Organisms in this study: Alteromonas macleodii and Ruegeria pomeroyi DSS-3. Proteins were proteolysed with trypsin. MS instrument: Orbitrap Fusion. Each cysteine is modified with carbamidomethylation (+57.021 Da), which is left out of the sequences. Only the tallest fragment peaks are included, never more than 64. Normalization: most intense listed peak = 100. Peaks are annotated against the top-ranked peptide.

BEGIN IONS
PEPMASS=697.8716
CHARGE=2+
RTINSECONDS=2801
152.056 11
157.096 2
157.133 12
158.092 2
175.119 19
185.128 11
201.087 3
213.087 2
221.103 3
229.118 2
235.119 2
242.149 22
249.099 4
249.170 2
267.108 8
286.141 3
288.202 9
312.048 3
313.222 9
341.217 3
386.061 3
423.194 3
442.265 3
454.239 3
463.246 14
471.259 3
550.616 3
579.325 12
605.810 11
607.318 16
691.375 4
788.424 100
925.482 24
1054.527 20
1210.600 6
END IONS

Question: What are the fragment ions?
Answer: 175.119 is y1, 691.375 is y6, 788.424 is y7, 925.482 is y8, 463.246 is y8^2, 1054.527 is y9, 605.810 is y11^2, 185.128 is b2, 242.149 is b3, 341.217 is b4, 607.318 is b6, 158.092 is y1-NH3, 454.239 is y8-H2O^2, 157.133 is a2, 313.222 is a4, 579.325 is a6, 157.096 is int(GV), 229.118 is int(VE), 235.119 is int(HP), 249.099 is int(EH-H2O), 267.108 is int(EH), 286.141 is int(GVE)

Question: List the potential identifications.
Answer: ALGVEHPSTQTVR 0.99

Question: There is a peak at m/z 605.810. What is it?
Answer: m/z 605.810, ion y11^2, the last 11 residues (GVEHPSTQTVR), charge 2+.

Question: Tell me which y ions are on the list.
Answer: y1, y6, y7, y8, y9 and y11.

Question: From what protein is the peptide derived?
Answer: TPR domain protein (SPO1186, Q5LU72, Ruegeria pomeroyi), residues 350 to 362.